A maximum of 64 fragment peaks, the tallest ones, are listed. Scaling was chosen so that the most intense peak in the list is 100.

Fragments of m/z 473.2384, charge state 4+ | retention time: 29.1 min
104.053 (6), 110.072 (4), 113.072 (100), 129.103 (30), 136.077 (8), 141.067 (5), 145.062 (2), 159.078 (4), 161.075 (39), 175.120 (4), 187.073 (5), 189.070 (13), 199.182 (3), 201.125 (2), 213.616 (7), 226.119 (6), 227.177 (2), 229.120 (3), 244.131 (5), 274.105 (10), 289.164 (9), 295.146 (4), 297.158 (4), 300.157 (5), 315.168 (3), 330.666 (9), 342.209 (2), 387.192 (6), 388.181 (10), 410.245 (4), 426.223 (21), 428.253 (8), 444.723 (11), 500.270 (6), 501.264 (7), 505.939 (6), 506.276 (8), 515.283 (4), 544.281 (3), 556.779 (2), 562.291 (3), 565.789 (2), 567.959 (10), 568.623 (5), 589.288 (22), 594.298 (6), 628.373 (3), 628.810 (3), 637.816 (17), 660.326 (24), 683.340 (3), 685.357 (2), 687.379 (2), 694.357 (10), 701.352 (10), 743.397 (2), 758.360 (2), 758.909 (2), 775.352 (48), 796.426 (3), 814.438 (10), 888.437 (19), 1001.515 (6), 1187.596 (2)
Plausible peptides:
1. GMADKLSGELLDAYHNR | 0.99
Mods: none
Elemental formula: C80H128N24O27S
Backbone bonds with an ion: 15 of 16
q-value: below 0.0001
Protein: Small ribosomal subunit protein uS7 (rpsG, A0A4P6HMJ3)
Protein positions: 115-131
Precursor neutral mass: 1888.924 Da
Residues the ladder does not order: G1-M2
Peak identities: {"y1+": 175.120, "y2+": 289.164, "y3+": 426.223, "y3++": 213.616, "y4+": 589.288, "y4++": 295.146, "y5+": 660.326, "y5++": 330.666, "y6+": 775.352, "y6++": 388.181, "y7+": 888.437, "y7++": 444.723, "y8+": 1001.515, "y8++": 501.264, "y9++": 565.789, "y10+": 1187.596, "y10++": 594.298, "y11++": 637.816, "y12++": 694.357, "y13+++": 505.939, "y14+++": 544.281, "y15+++": 567.959, "b2+": 189.070, "y9-H2O++": 556.779, "y11-H2O++": 628.810, "y12-H2O++": 685.357, "a2+": 161.075, "int(SG)": 145.062, "int(AD-CO)": 159.078, "int(AD)": 187.073, "int(LL-CO)": 199.182, "int(LS)": 201.125, "int(LL)": 227.177, "int(LD)": 229.120, "int(DK)": 244.131, "int(SGE)": 274.105, "int(GEL)": 300.157, "int(ADK)": 315.168, "int(LSGE)": 387.192, "int(ADKL)": 428.253, "imm. M": 104.053, "imm. H": 110.072, "imm. Y": 136.077, "y13+++ M+1": 506.276}

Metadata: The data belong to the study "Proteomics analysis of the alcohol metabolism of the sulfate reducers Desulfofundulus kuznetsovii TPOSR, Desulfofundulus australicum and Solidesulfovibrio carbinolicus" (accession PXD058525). Conditions of this sample: material: cells; genotype: wild type; treatment: electron donor: ethanol; dose: 20 mM; medium: sulfate basal medium with cobalt and vitamin B12; time: mid-exponential phase. Proteins were cut into peptides with trypsin. Spectra were acquired by HCD fragmentation; the instrument was Orbitrap Exploris 480.